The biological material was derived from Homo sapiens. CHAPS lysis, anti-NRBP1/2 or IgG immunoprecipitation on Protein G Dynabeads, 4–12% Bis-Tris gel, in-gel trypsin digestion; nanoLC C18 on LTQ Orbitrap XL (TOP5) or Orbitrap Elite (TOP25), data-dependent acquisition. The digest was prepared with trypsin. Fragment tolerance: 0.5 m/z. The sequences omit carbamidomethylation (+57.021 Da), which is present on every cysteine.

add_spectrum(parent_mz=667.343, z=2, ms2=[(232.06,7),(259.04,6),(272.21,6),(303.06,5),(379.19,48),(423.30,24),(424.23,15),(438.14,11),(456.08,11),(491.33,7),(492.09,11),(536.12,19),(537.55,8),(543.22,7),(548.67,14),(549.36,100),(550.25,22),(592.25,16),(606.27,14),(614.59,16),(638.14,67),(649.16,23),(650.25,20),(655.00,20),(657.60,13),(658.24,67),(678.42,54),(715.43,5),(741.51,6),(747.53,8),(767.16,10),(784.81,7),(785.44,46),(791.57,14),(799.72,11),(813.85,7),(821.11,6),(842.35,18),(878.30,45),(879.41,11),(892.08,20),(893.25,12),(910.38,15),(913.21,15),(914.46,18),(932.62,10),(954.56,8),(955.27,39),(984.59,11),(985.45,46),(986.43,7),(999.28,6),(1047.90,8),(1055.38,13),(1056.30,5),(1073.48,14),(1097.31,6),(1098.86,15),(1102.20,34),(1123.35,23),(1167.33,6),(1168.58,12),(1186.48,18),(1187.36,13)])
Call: (+26.02)-AISSASIEGLM(+15.99)GR [0.90]
Theoretical neutral mass: 1332.6708 Da
Intensity explained: 50%
Backbone bonds with an ion: 8 of 12
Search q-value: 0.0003
Protein: Nuclear receptor corepressor 2 (NCOR2, Q9Y618)
Measured neutral mass: 1332.671 Da
Fragment assignments: {"232.06": "y2", "379.19": "y3", "438.14": "b5-18", "456.08": "b5", "492.09": "y4", "543.22": "b6", "549.36": "y5", "550.25": "y5+i", "638.14": "b7-18", "658.24": "prec-18(2+)", "678.42": "y6", "785.44": "b8", "791.57": "y7", "842.35": "b9", "878.30": "y8", "879.41": "y8+i", "955.27": "b10", "1123.35": "y11"}